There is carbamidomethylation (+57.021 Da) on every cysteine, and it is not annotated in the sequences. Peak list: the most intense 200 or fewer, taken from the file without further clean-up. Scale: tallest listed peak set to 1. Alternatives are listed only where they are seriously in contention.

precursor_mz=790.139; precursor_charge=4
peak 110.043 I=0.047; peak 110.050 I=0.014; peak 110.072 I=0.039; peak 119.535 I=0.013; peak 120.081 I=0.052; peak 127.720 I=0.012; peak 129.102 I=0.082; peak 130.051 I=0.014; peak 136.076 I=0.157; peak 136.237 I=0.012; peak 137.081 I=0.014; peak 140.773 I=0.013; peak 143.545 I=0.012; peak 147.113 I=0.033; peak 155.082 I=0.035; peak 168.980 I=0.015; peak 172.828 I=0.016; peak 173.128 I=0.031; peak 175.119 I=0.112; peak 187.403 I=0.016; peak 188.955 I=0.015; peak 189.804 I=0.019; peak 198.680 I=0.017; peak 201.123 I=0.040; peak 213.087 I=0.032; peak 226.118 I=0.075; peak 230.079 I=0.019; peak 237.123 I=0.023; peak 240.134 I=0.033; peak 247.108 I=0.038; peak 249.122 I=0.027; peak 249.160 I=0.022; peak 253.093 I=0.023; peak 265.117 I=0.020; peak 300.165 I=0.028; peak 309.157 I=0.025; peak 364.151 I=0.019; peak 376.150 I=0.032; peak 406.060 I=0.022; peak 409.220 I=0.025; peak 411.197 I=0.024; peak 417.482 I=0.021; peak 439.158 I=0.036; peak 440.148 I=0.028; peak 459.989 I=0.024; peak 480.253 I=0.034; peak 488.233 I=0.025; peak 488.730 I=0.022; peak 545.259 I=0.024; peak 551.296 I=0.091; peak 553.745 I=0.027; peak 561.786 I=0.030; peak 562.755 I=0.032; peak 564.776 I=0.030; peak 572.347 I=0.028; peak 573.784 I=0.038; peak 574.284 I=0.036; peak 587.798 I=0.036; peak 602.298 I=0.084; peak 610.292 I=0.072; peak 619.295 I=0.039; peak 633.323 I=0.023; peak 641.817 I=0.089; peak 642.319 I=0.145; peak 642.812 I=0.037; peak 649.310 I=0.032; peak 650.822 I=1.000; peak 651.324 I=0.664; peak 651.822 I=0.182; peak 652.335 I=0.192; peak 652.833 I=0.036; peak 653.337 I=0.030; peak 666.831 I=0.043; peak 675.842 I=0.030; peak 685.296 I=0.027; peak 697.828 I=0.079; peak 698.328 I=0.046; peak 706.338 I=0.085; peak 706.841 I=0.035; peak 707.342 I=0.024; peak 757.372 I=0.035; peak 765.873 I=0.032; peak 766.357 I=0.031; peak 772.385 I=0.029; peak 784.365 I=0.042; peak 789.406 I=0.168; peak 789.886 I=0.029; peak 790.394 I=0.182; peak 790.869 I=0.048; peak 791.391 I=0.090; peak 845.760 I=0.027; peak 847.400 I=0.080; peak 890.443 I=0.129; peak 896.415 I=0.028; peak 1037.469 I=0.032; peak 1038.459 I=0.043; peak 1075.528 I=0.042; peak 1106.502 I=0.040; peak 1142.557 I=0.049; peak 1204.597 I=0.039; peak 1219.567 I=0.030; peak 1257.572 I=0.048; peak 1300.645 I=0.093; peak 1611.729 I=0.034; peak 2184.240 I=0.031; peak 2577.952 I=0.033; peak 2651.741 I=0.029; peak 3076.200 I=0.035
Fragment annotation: 175.119 y1; 409.220 y3; 480.253 y4; 551.296 y5; 652.335 y6; 890.443 y8; 1075.528 y10; 573.784 y11++; 602.298 y12++; 1300.645 y13; 650.822 y13++; 765.873 y15++; 847.400 y16++; 201.123 b2; 1037.469 b10; 619.295 b12++; 675.842 b13++; 772.385 y7-NH3; 564.776 y11-H2O++; 641.817 y13-H2O++; 642.319 y13-NH3++; 706.338 y14-H2O++; 240.134 b3-H2O; 1219.567 b12-H2O; 610.292 b12-H2O++; 666.831 b13-H2O++; 173.128 a2; 789.886 p++++; 155.082 internal PG; 226.118 internal PGA; 237.123 internal YT-CO; 247.108 internal YT-H2O; 265.117 internal YT; 411.197 internal THTA; 110.072 immonium H; 120.081 immonium F; 136.076 immonium Y; 574.284 y11++ iso1; 651.324 y13++ iso1; 651.822 y13++ iso2; 653.337 y6 iso1; 706.841 y14-H2O++ iso1; 707.342 y14-H2O++ iso2
Possible sequences: {"LSGVQDGHQDISLLYTEPGAGQTHTAASFR picked at isotope +1": "90%"}
Modifications: none
Chemical formula: C136H210N40O47
Theoretical neutral mass: 3155.5272 Da
Matched intensity: 65%
Bonds covered: 16 of 29
Protein's organism: Homo sapiens

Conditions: The sample was prepared from Homo sapiens. For digestion, trypsin was used. Fragmented by HCD.